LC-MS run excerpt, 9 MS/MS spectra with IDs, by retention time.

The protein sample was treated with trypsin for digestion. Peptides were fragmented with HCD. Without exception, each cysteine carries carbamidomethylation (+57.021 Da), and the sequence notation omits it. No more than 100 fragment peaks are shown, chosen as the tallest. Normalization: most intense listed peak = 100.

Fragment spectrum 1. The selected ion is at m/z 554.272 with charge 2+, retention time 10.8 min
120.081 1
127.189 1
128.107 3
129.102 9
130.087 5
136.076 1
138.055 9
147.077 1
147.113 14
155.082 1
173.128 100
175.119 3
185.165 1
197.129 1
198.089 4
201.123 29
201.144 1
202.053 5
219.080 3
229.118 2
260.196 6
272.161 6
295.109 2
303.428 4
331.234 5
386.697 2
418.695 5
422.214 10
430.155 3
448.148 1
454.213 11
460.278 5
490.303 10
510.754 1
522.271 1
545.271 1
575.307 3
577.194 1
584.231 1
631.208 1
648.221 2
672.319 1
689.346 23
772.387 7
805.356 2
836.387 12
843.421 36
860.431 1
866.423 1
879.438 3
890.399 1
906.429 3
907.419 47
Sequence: SIAM(ox)NDEAIK
Assignment confidence: almost certain
Other possibilities: n/a
PTMs: oxidation on M4 | Residues whose order the peaks leave open: none
Explained peaks:
147.113,y1
260.196,y2
331.234,y3
460.278,y4
575.307,y5
689.346,y6
836.387,y7
418.695,y7(2+)
907.419,y8
454.213,y8(2+)
510.754,y9(2+)
201.123,b2
272.161,b3
129.102,y1-18
130.087,y1-17
672.319,y6-17
772.387,y7-64
386.697,y7-64(2+)
843.421,y8-64
890.399,y8-17
422.214,y8-64(2+)
173.128,a2
522.271,prec-64(2+)
545.271,prec-18(2+)
219.080,int(AM(ox))
430.155,int(NDEA)
448.148,int(AM(ox)ND)

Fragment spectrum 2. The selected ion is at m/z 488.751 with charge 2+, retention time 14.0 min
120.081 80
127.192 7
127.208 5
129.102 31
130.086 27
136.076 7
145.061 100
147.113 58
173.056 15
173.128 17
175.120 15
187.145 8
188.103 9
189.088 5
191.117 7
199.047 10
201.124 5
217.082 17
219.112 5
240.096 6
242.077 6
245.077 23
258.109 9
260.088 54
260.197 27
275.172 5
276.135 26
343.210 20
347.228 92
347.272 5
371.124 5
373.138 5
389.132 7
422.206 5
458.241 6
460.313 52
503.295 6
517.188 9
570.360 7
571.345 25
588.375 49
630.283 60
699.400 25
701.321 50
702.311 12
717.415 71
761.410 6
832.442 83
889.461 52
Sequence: SGDEQISLK
Assignment confidence: almost certain
Other possibilities: n/a
PTMs: none | Residues whose order the peaks leave open: none
Explained peaks:
147.113,y1
260.197,y2
347.228,y3
460.313,y4
588.375,y5
717.415,y6
832.442,y7
889.461,y8
145.061,b2
260.088,b3
389.132,b4
517.188,b5
129.102,y1-18
130.086,y1-17
570.360,y5-18
571.345,y5-17
699.400,y6-18
242.077,b3-18
371.124,b4-18
173.056,int(GD)
173.128,int(IS-28)
201.124,int(IS)
217.082,int(DE-28)
240.096,int(EQ-18)
245.077,int(DE)
258.109,int(EQ)
373.138,int(DEQ)

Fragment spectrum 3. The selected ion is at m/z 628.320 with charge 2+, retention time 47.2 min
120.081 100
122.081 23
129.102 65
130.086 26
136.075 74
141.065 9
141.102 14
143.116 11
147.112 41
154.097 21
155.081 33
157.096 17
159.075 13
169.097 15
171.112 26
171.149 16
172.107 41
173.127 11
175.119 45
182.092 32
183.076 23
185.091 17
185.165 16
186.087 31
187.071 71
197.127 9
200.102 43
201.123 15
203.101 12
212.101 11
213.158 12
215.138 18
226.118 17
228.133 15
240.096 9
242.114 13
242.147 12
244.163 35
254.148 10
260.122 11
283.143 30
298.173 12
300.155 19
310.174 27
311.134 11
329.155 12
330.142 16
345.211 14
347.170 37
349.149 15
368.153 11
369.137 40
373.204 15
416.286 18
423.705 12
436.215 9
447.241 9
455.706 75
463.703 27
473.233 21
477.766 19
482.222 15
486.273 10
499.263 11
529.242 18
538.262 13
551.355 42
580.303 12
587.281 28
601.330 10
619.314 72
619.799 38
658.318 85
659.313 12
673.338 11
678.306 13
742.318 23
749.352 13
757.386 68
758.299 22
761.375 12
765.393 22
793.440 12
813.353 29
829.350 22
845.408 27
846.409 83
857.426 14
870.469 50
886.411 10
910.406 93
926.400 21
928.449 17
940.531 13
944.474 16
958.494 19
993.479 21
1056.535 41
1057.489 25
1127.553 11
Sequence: QAGELVANYYK
Assignment confidence: almost certain
Other possibilities: n/a
PTMs: none | Residues whose order the peaks leave open: Q1-A2, G3-E4, N8-Y9
Explained peaks:
147.112,y1
310.174,y2
587.281,y4
658.318,y5
757.386,y6
870.469,y7
1056.535,y9
200.102,b2
129.102,y1-18
130.086,y1-17
182.092,b2-18
183.076,b2-17
240.096,b3-17
368.153,b4-18
369.137,b4-17
482.222,b5-17
580.303,b6-18
765.393,b8-18
928.449,b9-18
172.107,a2
619.314,prec-18(2+)
619.799,prec-17(2+)
300.155,int(GEL)
349.149,int(ANY)
136.075,imm. Y

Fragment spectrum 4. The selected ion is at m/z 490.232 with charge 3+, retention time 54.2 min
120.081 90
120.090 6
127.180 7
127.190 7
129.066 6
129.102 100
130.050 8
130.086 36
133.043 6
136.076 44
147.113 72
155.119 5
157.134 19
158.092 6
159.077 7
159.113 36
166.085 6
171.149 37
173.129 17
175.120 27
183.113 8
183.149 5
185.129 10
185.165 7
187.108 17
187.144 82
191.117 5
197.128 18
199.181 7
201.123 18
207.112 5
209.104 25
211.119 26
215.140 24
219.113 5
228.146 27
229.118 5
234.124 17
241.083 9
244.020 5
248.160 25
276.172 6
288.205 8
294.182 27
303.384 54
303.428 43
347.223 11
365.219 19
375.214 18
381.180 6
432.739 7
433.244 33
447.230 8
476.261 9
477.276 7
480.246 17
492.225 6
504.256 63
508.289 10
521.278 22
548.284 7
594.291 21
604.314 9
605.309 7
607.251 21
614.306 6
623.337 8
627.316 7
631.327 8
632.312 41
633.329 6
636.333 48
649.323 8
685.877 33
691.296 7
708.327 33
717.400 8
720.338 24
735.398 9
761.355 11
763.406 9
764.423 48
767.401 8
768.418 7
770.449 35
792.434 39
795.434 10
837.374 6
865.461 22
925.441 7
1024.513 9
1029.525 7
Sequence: ARFEQENNDAFK
Assignment confidence: almost certain
Other possibilities: n/a
PTMs: none | Residues whose order the peaks leave open: A1-R2
Explained peaks:
147.113,y1
294.182,y2
365.219,y3
183.113,y3(2+)
480.246,y4
594.291,y5
708.327,y6
837.374,y7
228.146,b2
375.214,b3
504.256,b4
632.312,b5
761.355,b6
381.180,b6(2+)
129.102,y1-18
130.086,y1-17
276.172,y2-18
211.119,b2-17
614.306,b5-18
347.223,a3
476.261,a4
120.081,imm. F

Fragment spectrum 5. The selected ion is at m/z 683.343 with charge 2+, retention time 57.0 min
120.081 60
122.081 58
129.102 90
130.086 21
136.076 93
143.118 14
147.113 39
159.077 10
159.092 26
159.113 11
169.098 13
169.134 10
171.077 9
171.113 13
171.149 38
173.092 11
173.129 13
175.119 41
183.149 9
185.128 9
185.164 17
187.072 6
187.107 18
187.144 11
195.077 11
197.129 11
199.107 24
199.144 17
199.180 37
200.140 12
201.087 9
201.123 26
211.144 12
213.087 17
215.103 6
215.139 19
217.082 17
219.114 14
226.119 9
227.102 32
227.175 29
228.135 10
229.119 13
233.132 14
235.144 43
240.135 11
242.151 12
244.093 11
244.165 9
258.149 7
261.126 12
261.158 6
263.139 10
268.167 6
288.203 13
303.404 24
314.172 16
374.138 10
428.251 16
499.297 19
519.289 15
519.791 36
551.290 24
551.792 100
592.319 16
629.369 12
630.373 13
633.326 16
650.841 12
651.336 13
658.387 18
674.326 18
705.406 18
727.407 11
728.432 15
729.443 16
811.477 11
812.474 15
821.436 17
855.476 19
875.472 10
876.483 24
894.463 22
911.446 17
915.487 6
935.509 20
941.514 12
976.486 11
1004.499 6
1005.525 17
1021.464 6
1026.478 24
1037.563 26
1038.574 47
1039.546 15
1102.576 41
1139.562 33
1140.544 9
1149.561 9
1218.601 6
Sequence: FAYEQIDGPGIR
Assignment confidence: almost certain
Other possibilities: n/a
PTMs: none | Residues whose order the peaks leave open: Y3-E4, I6-D7, G8-P9
Explained peaks:
175.119,y1
288.203,y2
499.297,y5
727.407,y7
855.476,y8
1218.601,y11
219.114,b2
1021.464,b9
674.326,prec-18(2+)
120.081,imm. F
136.076,imm. Y

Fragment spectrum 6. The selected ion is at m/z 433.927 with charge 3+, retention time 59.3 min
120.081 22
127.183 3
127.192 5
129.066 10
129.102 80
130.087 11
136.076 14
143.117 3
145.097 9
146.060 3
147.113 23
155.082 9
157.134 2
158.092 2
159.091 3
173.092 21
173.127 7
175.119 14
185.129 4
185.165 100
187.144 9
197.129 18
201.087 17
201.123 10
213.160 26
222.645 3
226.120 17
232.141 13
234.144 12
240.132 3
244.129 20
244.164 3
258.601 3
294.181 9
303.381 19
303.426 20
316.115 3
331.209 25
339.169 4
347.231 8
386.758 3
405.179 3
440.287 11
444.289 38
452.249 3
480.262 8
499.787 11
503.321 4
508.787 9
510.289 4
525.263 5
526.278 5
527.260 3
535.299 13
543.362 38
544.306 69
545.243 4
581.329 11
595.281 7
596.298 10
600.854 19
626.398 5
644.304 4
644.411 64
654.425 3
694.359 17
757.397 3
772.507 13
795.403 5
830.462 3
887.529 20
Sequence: VIAEDKTVIVGR
Assignment confidence: almost certain
Other possibilities: n/a
PTMs: none | Residues whose order the peaks leave open: none
Explained peaks:
175.119,y1
232.141,y2
331.209,y3
444.289,y4
543.362,y5
644.411,y6
772.507,y7
386.758,y7(2+)
887.529,y8
508.787,y9(2+)
544.306,y10(2+)
600.854,y11(2+)
213.160,b2
757.397,b7
158.092,y1-17
626.398,y6-18
499.787,y9-18(2+)
535.299,y10-18(2+)
185.165,a2
157.134,int(IA-28)
173.092,int(AE-28)
173.127,int(TV-28)
185.129,int(IA)
201.087,int(AE)
201.123,int(TV)
244.129,int(DK)
316.115,int(AED)

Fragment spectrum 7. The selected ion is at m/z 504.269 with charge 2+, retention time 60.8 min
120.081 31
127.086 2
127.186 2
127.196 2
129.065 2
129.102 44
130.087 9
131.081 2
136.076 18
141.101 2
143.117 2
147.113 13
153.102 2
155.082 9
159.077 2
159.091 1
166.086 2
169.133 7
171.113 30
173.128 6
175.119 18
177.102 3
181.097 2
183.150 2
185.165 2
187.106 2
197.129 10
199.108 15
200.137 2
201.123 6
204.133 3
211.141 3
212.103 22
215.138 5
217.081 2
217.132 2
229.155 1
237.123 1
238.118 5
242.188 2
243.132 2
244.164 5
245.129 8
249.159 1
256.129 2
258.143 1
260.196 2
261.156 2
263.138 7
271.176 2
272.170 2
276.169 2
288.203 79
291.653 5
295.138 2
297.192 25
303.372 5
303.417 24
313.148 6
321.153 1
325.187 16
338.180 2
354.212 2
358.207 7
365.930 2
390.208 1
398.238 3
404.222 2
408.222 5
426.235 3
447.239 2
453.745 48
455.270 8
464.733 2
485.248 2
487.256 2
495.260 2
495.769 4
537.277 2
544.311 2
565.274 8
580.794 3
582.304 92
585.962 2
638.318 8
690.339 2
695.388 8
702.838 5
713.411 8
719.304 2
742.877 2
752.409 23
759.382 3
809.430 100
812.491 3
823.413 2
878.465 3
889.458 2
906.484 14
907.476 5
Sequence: TPGGLPFYR
Assignment confidence: almost certain
Other possibilities: n/a
PTMs: none | Residues whose order the peaks leave open: none
Explained peaks:
175.119,y1
338.180,y2
485.248,y3
582.304,y4
291.653,y4(2+)
695.388,y5
752.409,y6
809.430,y7
906.484,y8
453.745,y8(2+)
199.108,b2
256.129,b3
313.148,b4
426.235,b5
321.153,y2-17
565.274,y4-17
889.458,y8-17
181.097,b2-18
238.118,b3-18
295.138,b4-18
408.222,b5-18
171.113,a2
398.238,a5
495.260,prec-18(2+)
127.086,int(PG-28)
155.082,int(PG)
212.103,int(PGG)
217.132,int(PF-28)
245.129,int(PF)
325.187,int(PGGL)
120.081,imm. F
136.076,imm. Y

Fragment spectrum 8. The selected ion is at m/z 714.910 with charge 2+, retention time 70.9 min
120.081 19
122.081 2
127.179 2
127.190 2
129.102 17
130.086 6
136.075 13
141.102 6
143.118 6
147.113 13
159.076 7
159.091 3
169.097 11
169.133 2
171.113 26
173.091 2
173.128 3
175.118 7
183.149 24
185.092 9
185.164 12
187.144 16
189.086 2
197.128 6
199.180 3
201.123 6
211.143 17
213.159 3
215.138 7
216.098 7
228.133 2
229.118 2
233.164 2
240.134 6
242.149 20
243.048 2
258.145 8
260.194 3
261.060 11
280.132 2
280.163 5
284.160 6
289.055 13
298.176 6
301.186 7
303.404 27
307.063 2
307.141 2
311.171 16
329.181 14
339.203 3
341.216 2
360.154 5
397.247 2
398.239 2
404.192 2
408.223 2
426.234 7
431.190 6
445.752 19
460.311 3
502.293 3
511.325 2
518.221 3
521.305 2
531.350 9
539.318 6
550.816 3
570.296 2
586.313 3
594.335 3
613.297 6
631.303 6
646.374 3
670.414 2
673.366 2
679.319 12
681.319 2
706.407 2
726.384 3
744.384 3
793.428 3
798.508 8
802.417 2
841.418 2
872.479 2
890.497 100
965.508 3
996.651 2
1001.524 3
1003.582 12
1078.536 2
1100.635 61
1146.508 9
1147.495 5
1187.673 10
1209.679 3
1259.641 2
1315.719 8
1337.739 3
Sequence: IGASPLPFDASILK
Assignment confidence: almost certain
Other possibilities: n/a
PTMs: none | Residues whose order the peaks leave open: P7-F8, S11-I12
Explained peaks:
147.113,y1
260.194,y2
460.311,y4
531.350,y5
646.374,y6
890.497,y8
445.752,y8(2+)
1003.582,y9
502.293,y9(2+)
1100.635,y10
550.816,y10(2+)
1187.673,y11
594.335,y11(2+)
1315.719,y13
171.113,b2
242.149,b3
329.181,b4
426.234,b5
539.318,b6
129.102,y1-18
130.086,y1-17
872.479,y8-18
311.171,b4-18
408.223,b5-18
521.305,b6-18
143.118,a2
301.186,a4
398.239,a5
511.325,a6
159.076,int(AS)
173.128,int(SI-28)
183.149,int(PL-28)
185.092,int(SP)
201.123,int(SI)
211.143,int(PL)
216.098,int(GAS)
280.163,int(SPL-18)
298.176,int(SPL)
360.154,int(PFD)
431.190,int(PFDA)
518.221,int(PFDAS)
631.303,int(PFDASI)
120.081,imm. F

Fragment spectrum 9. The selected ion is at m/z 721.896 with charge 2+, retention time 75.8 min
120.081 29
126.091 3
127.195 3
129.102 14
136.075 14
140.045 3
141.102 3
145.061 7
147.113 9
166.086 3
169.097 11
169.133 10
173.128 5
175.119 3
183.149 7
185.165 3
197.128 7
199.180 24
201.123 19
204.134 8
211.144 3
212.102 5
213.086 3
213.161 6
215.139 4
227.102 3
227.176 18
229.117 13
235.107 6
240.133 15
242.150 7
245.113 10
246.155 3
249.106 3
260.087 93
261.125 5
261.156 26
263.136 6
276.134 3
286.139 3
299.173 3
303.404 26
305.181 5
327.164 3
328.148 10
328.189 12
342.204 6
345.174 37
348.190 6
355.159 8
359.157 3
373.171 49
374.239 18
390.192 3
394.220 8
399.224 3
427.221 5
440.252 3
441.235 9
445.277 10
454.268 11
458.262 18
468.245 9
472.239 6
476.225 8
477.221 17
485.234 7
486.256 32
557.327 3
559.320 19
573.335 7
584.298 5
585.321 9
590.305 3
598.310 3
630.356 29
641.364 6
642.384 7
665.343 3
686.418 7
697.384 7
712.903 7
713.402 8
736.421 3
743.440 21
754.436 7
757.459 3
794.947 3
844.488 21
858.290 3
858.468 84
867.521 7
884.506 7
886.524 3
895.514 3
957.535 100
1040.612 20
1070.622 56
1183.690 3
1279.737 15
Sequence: SGDILVDLANALGGK
Assignment confidence: almost certain
Other possibilities: n/a
PTMs: none | Residues whose order the peaks leave open: S1-G2
Explained peaks:
147.113,y1
204.134,y2
261.156,y3
374.239,y4
445.277,y5
559.320,y6
630.356,y7
743.440,y8
858.468,y9
957.535,y10
1070.622,y11
145.061,b2
260.087,b3
373.171,b4
486.256,b5
585.321,b6
129.102,y1-18
355.159,b4-18
468.245,b5-18
345.174,a4
458.262,a5
557.327,a6
185.165,int(LV-28)
199.180,int(IL-28)
201.123,int(DI-28)
213.161,int(LV)
227.176,int(IL)
229.117,int(DI)
242.150,int(ALG)
286.139,int(GDI)
299.173,int(LAN)
328.189,int(LVD)
342.204,int(DIL)
399.224,int(GDIL)